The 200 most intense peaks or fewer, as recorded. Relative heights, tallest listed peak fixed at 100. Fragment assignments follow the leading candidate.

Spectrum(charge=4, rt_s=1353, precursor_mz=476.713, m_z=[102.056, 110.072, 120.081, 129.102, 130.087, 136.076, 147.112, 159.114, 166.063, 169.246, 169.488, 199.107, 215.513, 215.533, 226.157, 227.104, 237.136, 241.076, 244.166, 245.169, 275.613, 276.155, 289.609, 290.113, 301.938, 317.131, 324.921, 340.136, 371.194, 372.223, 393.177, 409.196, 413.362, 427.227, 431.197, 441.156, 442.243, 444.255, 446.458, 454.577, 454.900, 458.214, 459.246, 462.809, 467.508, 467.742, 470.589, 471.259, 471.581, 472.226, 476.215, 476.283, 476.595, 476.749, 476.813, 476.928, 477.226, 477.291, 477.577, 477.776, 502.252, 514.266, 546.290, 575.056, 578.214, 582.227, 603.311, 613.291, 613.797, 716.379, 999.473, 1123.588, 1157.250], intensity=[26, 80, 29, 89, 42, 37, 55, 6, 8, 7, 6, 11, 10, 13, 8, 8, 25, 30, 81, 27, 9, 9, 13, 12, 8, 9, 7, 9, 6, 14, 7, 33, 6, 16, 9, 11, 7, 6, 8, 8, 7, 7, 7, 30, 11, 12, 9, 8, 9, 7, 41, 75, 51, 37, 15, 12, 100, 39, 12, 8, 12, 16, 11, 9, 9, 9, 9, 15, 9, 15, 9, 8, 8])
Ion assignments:
imm E 102.056
imm H 110.072
y1-H2O 129.102
y1-NH3 130.087
y1 147.112
b2 241.076
b5++ 289.609
b6++ 340.136
y7++ 371.194
y11+++ 409.196
b4 441.156
b5 578.214
b10++ 582.227
y11++ 613.291
y11++ M+1 613.797
y9 999.473
Peptide: CHAEHTPEEEIDHTGAK, fairly confident
Elemental formula: C78H118N24O30S
Matched intensity: 31%
Bonds covered: 7 of 16
From protein: Heat shock 70 kDa protein 4L (Hspa4l, P48722)
Location: 540-556
Species: Mus musculus
Precursor neutral mass: 1902.823 Da

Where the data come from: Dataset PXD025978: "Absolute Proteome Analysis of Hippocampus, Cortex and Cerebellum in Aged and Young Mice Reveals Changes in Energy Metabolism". Sample source (organism): Mus musculus. Sample details: strain: C57BL/10J; extract: SDS lysate, MED FASP LysC and trypsin digest. Peptides were produced with trypsin as the protease. Acquired on Q Exactive HF with HCD.